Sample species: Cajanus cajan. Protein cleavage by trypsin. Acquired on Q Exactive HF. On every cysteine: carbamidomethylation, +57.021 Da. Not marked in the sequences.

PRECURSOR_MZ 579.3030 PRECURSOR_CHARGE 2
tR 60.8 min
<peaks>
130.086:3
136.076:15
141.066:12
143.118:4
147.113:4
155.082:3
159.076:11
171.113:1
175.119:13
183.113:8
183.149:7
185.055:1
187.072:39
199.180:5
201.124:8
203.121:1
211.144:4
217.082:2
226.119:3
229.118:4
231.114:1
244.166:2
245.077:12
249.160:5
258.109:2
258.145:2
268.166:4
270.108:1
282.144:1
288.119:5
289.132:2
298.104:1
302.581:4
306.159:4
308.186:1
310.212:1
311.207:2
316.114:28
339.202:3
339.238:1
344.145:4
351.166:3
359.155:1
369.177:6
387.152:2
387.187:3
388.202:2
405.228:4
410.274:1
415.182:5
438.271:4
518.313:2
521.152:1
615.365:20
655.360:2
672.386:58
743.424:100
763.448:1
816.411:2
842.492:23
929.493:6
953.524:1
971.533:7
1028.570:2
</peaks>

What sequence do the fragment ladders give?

Precursor record: m/z 579.3030 | charge 2+ | neutral mass 1156.591 Da.

The y-ion series, read from the C-terminus, with a start of 19.018 (water plus a proton):
y1 175.119: +156.101 = R
y2 306.159: +131.040 = M
y3 405.228: +99.069 = V
y4 518.313: +113.085 = L/I
y5 615.365: +97.052 = P
y6 672.386: +57.021 = G
y7 743.424: +71.038 = A
y8 842.492: +99.068 = V
y9 971.533: +129.041 = E
From the final y ion to the full peptide (MH+): 186.07 = tentatively W, or A + D, or E + G, order unknown

b ions: N-terminus first, starting mass one proton (1.007):
b(n) 187.072: +186.065 = tentatively W, or A + D, or E + G, order unknown
b(n) 316.114: +129.042 = E
b(n) 415.182: +99.068 = V

Reading, N- to C-terminus: [gap 186.065]EVAGPLVMR (unresolved stretches are given as masses). L stands for leucine or isoleucine, which have the same mass.

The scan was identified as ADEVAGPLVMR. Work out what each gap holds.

- AD: calculated 186.064, observed 186.065
Peptide mass: 1156.591 Da (calculated).

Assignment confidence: almost certain
Peak identities: 175.119 [y1]; 306.159 [y2]; 405.228 [y3]; 518.313 [y4]; 615.365 [y5]; 308.186 [y5^2]; 672.386 [y6]; 743.424 [y7]; 842.492 [y8]; 971.533 [y9]; 187.072 [b2]; 316.114 [b3]; 415.182 [b4]; 289.132 [y2-NH3]; 388.202 [y3-NH3]; 655.360 [y6-NH3]; 953.524 [y9-H2O]; 298.104 [b3-H2O]; 159.076 [a2]; 288.119 [a3]; 387.187 [a4]; 143.118 [int VA-CO]; 155.082 [int GP]; 171.113 [int VA]; 183.149 [int PL-CO]; 201.124 [int EV-CO]; 211.144 [int PL]; 217.082 [int DE-CO]; 226.119 [int AGP]; 229.118 [int EV]; 245.077 [int DE]; 268.166 [int GPL]; 310.212 [int PLV]; 339.202 [int AGPL]; 344.145 [int DEV]